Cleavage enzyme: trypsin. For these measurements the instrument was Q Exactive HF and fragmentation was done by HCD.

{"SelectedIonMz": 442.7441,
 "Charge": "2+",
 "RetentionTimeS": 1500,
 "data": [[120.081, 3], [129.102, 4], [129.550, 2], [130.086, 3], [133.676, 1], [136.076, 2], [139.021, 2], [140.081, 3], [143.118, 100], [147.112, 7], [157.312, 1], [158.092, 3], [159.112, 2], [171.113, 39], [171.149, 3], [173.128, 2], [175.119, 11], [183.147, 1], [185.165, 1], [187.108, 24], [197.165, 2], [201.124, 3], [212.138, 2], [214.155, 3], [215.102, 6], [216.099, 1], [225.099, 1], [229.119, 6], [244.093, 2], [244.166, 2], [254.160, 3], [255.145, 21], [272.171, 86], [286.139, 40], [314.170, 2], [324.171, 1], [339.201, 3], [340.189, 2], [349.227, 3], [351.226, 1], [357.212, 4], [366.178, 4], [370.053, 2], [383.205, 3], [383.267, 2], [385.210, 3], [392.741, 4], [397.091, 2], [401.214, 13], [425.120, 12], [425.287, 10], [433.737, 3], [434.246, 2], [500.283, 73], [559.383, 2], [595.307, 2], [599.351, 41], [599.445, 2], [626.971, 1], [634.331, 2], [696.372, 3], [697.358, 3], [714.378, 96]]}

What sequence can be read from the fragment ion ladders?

Precursor at m/z 442.7441 and 2+, hence neutral mass 883.474 Da.

In the y series, reading runs from the C-terminus and begins at water plus a proton (19.018):
y1 175.119: +156.101 = R
y2 272.171: +97.052 = P
y3 401.214: +129.043 = E
y4 500.283: +99.069 = V
y5 599.351: +99.068 = V
y6 714.378: +115.027 = D
MH+ exceeds the last y ion by 170.10, corresponding to tentatively A + V, or G + L/I, order unknown

Reading from the N-terminal end, the b series starts at a proton (1.007):
b2 171.113: +170.106 = tentatively A + V, or G + L/I, order unknown
b3 286.139: +115.026 = D
b4 385.210: +99.071 = V

Combined: <gap 170.106>DVVEPR. These steps give only the mass of each gap.

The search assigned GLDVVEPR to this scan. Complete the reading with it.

170.106 Da is GL, whose residues add up to 170.106.
Its calculated mass is 883.476 Da, and the precursor gives 883.474.

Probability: 0.99
Matched peaks: 175.119 y1, 272.171 y2, 401.214 y3, 500.283 y4, 599.351 y5, 714.378 y6, 171.113 b2, 286.139 b3, 385.210 b4, 158.092 y1-NH3, 254.160 y2-H2O, 255.145 y2-NH3, 383.205 y3-H2O, 696.372 y6-H2O, 697.358 y6-NH3, 595.307 b6-H2O, 143.118 a2, 357.212 a4, 433.737 parent-H2O²⁺, 187.108 internal DV-CO, 201.124 internal LD-CO, 215.102 internal DV, 229.119 internal LD, 314.170 internal DVV